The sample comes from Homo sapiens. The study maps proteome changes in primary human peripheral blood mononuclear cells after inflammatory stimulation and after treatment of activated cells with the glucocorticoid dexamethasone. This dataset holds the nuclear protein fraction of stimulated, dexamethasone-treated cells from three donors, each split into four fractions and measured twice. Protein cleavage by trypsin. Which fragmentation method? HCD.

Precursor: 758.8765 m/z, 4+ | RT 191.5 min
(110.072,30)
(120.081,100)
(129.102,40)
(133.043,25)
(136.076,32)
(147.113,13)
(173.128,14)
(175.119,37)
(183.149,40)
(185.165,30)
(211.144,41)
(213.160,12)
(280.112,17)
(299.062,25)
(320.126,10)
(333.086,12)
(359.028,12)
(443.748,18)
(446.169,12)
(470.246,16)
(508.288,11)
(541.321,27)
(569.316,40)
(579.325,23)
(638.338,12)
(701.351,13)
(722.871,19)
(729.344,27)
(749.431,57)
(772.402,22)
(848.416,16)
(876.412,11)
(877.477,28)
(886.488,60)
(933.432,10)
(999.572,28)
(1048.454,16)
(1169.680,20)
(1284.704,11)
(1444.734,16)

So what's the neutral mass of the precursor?
Using (m/z − 1.00728) × 4, the mass is 3031.477 Da.

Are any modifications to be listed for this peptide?
Yes, specifically carbamidomethylation on C7, carbamidomethylation on C17 and deamidation on N18.

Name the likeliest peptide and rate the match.
GRQAGVC[Carbamidomethyl]FGDSGSPLVC[Carbamidomethyl]N[Deamidated]GLIHGIASFVR
Match confidence: 0.99
Alternatives: -

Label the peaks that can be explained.
Imm-H (110.072), Imm-F (120.081), Imm-C(cam) (133.043), y_1 (175.119), PL-28 internal (183.149), LV-28 internal (185.165), PL internal (211.144), LV internal (213.160), FGD internal (320.126), C[Carbamidomethyl]N[Deamidated]G internal (333.086), y_8^2 (443.748), C[Carbamidomethyl]N[Deamidated]GL internal (446.169), b_5 (470.246), y_4 (508.288), a_6 (541.321), b_6 (569.316), y_5 (579.325), a_7 (701.351), y_13^2 (722.871), b_7 (729.344), y_7 (749.431), y_14^2 (772.402), a_8 (848.416), b_8 (876.412), y_16^2 (877.477), y_8 (886.488), b_9 (933.432), y_9 (999.572), b_10 (1048.454), y_11 (1169.680), y_12 (1284.704), y_13 (1444.734)

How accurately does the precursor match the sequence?
Computed m/z 758.8762, giving +0.4 ppm error.

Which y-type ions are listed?
y1, y4, y5, y7, y8, y9, y11, y12, y13, y14 and y16.

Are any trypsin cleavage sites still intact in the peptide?
1, after R2.